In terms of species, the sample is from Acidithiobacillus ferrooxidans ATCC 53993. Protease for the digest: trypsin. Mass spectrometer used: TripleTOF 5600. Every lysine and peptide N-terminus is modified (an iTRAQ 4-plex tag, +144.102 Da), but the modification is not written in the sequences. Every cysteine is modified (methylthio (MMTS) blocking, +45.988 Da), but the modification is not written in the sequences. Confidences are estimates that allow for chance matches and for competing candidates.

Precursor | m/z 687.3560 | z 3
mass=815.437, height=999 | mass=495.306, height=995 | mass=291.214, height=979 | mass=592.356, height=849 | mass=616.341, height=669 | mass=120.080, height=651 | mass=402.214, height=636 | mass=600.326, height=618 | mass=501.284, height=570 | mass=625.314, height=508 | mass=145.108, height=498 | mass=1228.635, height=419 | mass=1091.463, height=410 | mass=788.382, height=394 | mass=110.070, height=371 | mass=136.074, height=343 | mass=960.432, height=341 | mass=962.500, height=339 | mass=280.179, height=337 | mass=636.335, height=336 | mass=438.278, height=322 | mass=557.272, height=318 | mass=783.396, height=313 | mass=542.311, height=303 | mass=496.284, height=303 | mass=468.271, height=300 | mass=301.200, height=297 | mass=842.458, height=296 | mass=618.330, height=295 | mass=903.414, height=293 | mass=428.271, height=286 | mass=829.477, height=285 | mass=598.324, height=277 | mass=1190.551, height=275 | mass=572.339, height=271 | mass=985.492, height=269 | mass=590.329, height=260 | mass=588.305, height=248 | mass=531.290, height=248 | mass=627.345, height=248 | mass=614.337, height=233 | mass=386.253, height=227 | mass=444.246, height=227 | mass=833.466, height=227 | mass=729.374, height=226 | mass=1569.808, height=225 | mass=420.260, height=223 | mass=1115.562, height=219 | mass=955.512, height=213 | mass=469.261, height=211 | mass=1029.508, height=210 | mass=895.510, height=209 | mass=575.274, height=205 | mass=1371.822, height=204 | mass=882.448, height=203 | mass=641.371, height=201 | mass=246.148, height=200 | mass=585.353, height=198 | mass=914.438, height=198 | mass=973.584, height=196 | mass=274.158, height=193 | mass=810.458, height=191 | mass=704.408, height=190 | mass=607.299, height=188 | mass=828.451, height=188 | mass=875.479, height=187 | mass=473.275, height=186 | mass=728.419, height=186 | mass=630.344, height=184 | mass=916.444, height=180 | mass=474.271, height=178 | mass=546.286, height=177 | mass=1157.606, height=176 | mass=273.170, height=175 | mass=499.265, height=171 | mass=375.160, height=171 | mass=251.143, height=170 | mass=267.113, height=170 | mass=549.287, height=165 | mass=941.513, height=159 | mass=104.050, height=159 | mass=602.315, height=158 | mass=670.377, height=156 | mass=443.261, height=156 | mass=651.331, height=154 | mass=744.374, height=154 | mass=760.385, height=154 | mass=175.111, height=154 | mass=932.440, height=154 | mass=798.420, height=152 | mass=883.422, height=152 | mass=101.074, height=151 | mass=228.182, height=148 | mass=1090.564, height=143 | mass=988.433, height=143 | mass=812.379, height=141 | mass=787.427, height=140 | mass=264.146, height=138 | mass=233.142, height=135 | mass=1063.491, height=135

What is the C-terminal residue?
E, that is, glutamate.

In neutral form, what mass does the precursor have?
First m/z − 1.00728, then × 3: 2059.046 Da.

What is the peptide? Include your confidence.
QLTEAQFLAMFSEKE [0.99]

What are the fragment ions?
420.26 is y2; 636.34 is y4; 783.40 is y5; 914.44 is y6; 985.49 is y7; 273.17 is b1; 386.25 is b2; 616.34 is b4; 815.44 is b6; 962.50 is b7; 531.29 is y3-18; 618.33 is y4-18; 598.32 is b4-18; 798.42 is b6-17; 120.08 is F immonium; 145.11 is intact tag

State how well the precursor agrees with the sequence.
theoretical_mz=687.3586; error=-3.8 ppm.